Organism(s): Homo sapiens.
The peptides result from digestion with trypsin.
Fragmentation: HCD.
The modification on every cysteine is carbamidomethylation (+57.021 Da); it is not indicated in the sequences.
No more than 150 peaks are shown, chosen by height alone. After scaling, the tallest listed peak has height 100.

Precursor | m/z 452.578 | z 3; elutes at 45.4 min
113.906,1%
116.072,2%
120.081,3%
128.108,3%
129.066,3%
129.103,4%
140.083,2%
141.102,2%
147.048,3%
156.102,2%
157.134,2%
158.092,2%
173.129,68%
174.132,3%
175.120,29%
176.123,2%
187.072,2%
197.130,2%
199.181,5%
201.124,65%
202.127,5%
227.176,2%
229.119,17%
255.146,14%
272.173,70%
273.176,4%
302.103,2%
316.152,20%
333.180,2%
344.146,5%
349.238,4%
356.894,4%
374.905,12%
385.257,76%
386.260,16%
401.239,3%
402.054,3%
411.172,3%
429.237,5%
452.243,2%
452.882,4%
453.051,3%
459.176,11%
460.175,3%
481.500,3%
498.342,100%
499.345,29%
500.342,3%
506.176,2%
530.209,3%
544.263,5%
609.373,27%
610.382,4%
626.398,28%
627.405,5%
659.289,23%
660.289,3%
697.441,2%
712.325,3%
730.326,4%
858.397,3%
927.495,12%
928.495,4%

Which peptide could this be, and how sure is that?
  TVDIDDAQILPR [confident]

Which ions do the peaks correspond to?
[(175.120, "y1"), (272.173, "y2"), (385.257, "y3"), (498.342, "y4"), (626.398, "y5"), (697.441, "y6"), (927.495, "y8"), (201.124, "b2"), (316.152, "b3"), (429.237, "b4"), (544.263, "b5"), (659.289, "b6"), (730.326, "b7"), (158.092, "y1-NH3"), (255.146, "y2-NH3"), (609.373, "y5-NH3"), (712.325, "b7-H2O"), (173.129, "a2"), (401.239, "a4"), (187.072, "DA internal"), (199.181, "IL-CO internal"), (227.176, "IL internal"), (229.119, "DI internal"), (344.146, "DID internal"), (459.176, "DIDD internal"), (174.132, "a2 13C"), (176.123, "y1 13C"), (202.127, "b2 13C"), (273.176, "y2 13C"), (386.260, "y3 13C"), (460.175, "DIDD internal 13C"), (499.345, "y4 13C"), (610.382, "y5-NH3 13C"), (627.405, "y5 13C"), (660.289, "b6 13C"), (928.495, "y8 13C")]